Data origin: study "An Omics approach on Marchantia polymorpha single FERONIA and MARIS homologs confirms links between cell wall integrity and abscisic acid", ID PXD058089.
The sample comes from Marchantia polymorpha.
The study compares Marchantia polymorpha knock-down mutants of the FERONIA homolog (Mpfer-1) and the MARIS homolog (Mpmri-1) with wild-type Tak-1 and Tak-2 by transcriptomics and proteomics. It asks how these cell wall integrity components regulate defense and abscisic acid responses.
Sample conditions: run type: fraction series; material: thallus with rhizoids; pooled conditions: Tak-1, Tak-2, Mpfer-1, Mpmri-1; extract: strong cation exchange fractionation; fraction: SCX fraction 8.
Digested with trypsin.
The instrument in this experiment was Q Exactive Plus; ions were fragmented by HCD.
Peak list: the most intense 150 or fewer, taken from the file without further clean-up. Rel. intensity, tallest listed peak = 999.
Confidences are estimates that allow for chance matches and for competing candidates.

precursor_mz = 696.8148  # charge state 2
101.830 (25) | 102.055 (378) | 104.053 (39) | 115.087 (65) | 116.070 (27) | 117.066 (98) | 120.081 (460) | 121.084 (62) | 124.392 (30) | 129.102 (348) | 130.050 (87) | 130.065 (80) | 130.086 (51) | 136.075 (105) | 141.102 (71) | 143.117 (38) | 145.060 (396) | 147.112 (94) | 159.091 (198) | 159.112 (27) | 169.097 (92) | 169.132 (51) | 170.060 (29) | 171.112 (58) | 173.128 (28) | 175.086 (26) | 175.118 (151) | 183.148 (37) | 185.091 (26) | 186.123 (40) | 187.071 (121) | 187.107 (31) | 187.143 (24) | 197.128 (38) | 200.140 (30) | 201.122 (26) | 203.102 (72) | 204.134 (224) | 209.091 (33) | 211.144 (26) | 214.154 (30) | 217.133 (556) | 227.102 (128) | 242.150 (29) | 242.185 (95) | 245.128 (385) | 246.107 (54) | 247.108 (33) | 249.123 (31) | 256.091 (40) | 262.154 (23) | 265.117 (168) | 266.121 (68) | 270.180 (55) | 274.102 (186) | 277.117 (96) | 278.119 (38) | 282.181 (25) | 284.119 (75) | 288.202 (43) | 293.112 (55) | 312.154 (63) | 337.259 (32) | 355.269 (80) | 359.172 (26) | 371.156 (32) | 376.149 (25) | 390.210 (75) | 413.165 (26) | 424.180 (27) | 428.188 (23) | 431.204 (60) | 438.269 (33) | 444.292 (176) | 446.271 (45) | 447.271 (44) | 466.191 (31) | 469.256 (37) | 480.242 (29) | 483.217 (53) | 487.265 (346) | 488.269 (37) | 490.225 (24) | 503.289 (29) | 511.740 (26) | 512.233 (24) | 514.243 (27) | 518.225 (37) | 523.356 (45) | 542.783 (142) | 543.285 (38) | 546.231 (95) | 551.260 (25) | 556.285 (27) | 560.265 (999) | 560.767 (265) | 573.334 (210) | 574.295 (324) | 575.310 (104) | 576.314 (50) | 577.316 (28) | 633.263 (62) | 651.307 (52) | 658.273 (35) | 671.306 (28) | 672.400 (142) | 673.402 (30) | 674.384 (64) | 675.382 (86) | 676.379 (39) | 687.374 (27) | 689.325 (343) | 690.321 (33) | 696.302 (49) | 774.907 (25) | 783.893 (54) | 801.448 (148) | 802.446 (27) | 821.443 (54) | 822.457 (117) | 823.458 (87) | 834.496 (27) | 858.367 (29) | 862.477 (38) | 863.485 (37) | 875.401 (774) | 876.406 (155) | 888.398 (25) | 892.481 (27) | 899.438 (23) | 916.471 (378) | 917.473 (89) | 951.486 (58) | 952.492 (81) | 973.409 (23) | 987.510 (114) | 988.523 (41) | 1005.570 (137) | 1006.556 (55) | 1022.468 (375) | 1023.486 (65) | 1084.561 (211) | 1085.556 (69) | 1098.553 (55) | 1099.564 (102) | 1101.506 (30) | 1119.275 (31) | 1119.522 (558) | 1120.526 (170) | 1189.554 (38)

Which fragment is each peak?
147.112 → y1
204.134 → y2
390.210 → y3
487.265 → y4
574.295 → y5
689.325 → y6
875.401 → y7
1022.468 → y8
511.740 → y8 2+
1119.522 → y9
560.265 → y9 2+
145.060 → b2
274.102 → b3
371.156 → b4
518.225 → b5
129.102 → y1-H2O
130.086 → y1-NH3
186.123 → y2-H2O
187.107 → y2-NH3
469.256 → y4-H2O
556.285 → y5-H2O
671.306 → y6-H2O
858.367 → y7-NH3
1101.506 → y9-H2O
551.260 → y9-H2O 2+
256.091 → b3-H2O
117.066 → a2
246.107 → a3
490.225 → a5
185.091 → int(SP)
187.071 → int(GE)
209.091 → int(EP-H2O)
217.133 → int(PF-CO)
227.102 → int(EP)
245.128 → int(PF)
428.188 → int(SPWG)
431.204 → int(PFW)
546.231 → int(PFWD)
633.263 → int(PFWDS)
102.055 → Imm-E
120.081 → Imm-F
159.091 → Imm-W
121.084 → Imm-F isotope
488.269 → y4 isotope
560.767 → y9 2+ isotope
876.406 → y7 isotope
1120.526 → y9 isotope

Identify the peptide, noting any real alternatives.
- SGEPFWDSPWGK, probability 0.99

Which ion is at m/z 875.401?
The m/z 875.401 peak is y7, meaning the last 7 residues (WDSPWGK), charge 1+.

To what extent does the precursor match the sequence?
Error +0.3 ppm vs. calculated m/z 696.8146.

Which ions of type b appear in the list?
b2, b3, b4 and b5.

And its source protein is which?
cysteine--tRNA ligase (AXG93_2015s1170, A0A176W2Y4), residues 479 to 490 (not unique: other genes encoding it, 1).